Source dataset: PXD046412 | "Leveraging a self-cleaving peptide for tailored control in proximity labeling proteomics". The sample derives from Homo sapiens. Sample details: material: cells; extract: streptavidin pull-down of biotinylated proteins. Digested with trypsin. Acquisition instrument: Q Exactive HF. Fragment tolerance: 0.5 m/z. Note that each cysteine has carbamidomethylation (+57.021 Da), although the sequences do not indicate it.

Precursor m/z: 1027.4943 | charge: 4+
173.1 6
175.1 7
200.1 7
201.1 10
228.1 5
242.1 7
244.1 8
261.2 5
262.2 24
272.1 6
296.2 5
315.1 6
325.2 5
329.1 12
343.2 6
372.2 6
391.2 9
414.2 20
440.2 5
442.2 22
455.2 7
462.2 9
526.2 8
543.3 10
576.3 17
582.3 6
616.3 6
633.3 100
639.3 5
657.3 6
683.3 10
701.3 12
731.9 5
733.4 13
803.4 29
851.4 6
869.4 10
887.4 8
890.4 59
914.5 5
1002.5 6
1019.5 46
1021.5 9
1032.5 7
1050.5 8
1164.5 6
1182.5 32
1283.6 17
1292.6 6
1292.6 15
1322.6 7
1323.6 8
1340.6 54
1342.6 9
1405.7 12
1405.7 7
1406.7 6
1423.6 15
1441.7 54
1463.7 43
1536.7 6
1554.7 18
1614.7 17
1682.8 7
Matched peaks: no ion series assigned
Likeliest peptide: no peptide assigned